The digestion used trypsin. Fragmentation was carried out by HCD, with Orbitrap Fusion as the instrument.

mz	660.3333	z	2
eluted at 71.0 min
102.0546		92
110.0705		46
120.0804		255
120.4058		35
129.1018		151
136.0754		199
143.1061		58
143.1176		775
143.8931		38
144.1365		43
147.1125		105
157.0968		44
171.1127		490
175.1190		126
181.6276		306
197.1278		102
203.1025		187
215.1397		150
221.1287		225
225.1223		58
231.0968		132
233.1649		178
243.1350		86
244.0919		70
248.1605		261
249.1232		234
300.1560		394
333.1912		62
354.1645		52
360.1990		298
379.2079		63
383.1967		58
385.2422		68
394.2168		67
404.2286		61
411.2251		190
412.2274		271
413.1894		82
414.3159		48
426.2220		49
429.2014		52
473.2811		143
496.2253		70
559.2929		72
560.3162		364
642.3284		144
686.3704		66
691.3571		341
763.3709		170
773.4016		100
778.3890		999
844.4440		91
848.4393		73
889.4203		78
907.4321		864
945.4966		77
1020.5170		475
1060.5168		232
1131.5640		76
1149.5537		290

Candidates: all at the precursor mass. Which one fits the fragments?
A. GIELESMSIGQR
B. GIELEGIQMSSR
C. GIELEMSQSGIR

A, which is GIELESMSIGQR. How many b and y ions does each candidate match? 11 for A, 7 for B and 8 for C.

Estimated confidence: confident
Assignments: {"102.05": "imm E", "143.12": "a2", "171.11": "b2", "175.12": "y1", "215.14": "int IE-CO", "225.12": "int IE-H2O", "243.14": "int IE", "300.16": "b3", "360.20": "y3", "473.28": "y4", "560.32": "y5", "691.36": "y6", "778.39": "y7", "889.42": "y8-H2O", "907.43": "y8", "1020.52": "y9", "1149.55": "y10"}
Likely co-fragmented peptide: FIDTASIFGHGR, charge 2, m/z 660.84; its peaks: y4 426.22, y6 686.37, y7 773.40, y8 844.44, y9 945.50, y10 1060.52